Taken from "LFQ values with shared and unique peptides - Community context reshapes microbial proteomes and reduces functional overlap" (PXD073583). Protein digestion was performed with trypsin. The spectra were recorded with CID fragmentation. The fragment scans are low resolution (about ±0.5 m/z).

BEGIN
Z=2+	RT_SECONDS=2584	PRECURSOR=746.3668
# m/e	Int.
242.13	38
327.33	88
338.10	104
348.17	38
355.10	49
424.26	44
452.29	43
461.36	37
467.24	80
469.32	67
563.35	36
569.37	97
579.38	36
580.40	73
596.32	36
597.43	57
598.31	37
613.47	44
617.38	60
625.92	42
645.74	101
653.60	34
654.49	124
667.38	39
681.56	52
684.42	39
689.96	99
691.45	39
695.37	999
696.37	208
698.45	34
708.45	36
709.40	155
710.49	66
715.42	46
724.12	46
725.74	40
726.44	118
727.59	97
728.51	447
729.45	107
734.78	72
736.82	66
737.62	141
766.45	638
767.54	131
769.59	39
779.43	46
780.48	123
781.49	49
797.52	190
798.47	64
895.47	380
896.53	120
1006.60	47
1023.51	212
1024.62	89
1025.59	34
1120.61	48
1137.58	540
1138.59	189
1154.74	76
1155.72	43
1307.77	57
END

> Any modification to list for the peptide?
None.

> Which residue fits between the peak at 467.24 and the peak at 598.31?
Gap: 131.07 | Match: methionine (M) | Residue mass: 131.04

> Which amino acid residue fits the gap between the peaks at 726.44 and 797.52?
Gap 71.08: alanine (A), residue mass 71.04.

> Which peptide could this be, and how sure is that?
IAGINQEAPMEYR (99%)

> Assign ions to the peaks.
[(695.37, "y5"), (766.45, "y6"), (1137.58, "y9"), (895.47, "y7"), (1023.51, "y8"), (696.37, "y5 iso1"), (797.52, "b8"), (1138.59, "y9 iso1"), (709.40, "b7-NH3"), (737.62, "p-H2O++"), (767.54, "y6 iso1"), (654.49, "y11++"), (780.48, "b8-NH3"), (896.53, "y7 iso1"), (726.44, "b7"), (338.10, "y2"), (689.96, "y12++"), (569.37, "y9++ or a6"), (1024.62, "y8 iso1"), (327.33, "a4"), (467.24, "y3"), (1154.74, "b11"), (469.32, "b5"), (710.49, "b7-NH3 iso1"), (798.47, "b8 iso1"), (597.43, "b6"), (1307.77, "y11"), (781.49, "b8-NH3 iso1"), (1120.61, "y9-NH3"), (779.43, "b8-H2O"), (1155.72, "b11 iso1"), (452.29, "b5-NH3"), (625.92, "y10++"), (242.13, "b3"), (598.31, "y4"), (708.45, "b7-H2O"), (579.38, "b6-H2O"), (698.45, "a7"), (1025.59, "b10")]